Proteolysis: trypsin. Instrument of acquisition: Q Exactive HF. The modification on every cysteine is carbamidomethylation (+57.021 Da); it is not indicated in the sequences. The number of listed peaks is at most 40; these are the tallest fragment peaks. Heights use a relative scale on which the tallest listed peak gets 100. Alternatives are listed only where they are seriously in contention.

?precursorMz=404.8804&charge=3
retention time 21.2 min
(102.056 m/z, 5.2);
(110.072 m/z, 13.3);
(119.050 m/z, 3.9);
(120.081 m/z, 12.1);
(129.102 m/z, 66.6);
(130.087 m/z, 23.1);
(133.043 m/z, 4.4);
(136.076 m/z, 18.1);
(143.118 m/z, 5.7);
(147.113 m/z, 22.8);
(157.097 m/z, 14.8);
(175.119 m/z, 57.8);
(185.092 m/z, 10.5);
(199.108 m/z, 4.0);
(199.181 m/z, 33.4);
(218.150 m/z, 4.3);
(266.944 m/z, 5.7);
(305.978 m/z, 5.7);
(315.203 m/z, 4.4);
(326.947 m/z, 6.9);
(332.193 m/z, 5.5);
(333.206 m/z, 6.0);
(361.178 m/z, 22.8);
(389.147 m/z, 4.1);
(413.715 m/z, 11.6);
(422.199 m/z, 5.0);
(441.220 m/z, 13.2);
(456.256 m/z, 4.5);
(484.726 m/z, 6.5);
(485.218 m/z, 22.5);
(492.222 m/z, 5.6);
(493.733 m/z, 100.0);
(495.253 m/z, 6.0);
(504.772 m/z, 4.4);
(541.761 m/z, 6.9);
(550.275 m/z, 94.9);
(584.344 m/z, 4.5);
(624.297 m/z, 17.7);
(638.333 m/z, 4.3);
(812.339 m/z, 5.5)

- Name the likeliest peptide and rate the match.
  #1 LLCQTRHER 99%

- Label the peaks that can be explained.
  y7 2+ at 493.73; y8 2+ at 550.28; y1 at 175.12; a2 at 199.18; y7-NH3 2+ at 485.22; immonium H at 110.07; y3 at 441.22; y6 2+ at 413.72; y8-NH3 2+ at 541.76; y7-H2O 2+ at 484.73; immonium E at 102.06; immonium C(cam) at 133.04

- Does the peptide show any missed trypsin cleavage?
  1 missed: after R6.

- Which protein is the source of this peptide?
  Acyl-coenzyme A thioesterase 2, mitochondrial (ACOT2, P49753), residues 181 to 189.